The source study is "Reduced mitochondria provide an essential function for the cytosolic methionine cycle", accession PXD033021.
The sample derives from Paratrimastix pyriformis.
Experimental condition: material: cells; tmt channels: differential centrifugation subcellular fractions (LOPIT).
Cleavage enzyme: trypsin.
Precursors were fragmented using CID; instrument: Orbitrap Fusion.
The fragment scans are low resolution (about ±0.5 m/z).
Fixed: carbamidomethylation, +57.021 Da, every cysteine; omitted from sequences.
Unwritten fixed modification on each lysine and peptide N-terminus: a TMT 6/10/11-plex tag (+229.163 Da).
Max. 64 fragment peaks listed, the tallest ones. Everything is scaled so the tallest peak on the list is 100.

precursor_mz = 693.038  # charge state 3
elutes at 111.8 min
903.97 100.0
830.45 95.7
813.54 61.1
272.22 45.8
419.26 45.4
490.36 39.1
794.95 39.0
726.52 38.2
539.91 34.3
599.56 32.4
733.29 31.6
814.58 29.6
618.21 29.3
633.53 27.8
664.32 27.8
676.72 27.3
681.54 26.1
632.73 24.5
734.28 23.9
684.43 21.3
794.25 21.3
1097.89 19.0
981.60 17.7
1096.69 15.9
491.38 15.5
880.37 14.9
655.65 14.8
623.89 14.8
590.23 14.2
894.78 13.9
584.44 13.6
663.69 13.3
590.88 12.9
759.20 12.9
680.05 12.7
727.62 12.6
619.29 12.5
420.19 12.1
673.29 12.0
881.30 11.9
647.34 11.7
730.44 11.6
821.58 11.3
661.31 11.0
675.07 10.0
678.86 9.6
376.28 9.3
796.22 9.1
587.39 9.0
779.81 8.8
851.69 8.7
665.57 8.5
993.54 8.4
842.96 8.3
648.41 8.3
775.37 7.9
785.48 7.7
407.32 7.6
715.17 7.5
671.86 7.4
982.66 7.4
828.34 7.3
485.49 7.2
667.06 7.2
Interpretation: LLQAASPSVTFDGAAM(+15.99)PR (confidence 0.99)
Mods: oxidation on M16; Calculated mass: 2076.0877 Da; Share of listed intensity explained: 50%; Taxon: Paratrimastix pyriformis
What each peak is: 272.22 y2, 407.32 b6²⁺, 419.26 y3, 420.19 y3 13C, 490.36 y4, 539.91 b9-H2O²⁺, 584.44 b3 or y11²⁺, 599.56 b10²⁺, 618.21 y6, 619.29 y6 13C, 632.73 y12²⁺, 726.52 b5, 727.62 b5 13C, 730.44 b12²⁺, 733.29 y7, 759.20 b13²⁺, 813.54 b6, 814.58 b6 13C, 830.45 b15²⁺, 880.37 y8, 981.60 y9, 982.66 y9 13C, 1096.69 b9